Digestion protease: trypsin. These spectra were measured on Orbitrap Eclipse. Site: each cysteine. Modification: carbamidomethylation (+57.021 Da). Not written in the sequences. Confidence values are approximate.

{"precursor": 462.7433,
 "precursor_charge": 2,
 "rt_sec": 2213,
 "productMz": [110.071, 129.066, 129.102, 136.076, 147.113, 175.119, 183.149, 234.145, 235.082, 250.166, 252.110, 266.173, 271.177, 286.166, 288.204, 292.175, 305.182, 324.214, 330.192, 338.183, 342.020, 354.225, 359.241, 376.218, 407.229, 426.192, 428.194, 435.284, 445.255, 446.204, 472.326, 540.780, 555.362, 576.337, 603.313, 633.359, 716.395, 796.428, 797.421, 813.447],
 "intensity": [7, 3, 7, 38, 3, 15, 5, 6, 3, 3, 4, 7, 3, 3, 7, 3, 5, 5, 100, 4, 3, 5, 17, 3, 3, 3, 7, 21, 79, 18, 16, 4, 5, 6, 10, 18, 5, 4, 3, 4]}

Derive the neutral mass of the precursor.
923.472 Da; that is (m/z − 1.00728) times 2.

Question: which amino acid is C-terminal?
Lysine, K.

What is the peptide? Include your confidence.
GAYGISAASK
Confidence: confident

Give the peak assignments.
b(2) (129.066), y(1)-H2O (129.102), immonium Y (136.076), y(1) (147.113), y(2) (234.145), y(3) (305.182), y(4) (376.218), y(6) (576.337), y(7) (633.359), y(8) (796.428)

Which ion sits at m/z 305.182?
Peak m/z 305.182 -> y(3): the last 3 residues (ASK), charge 1+.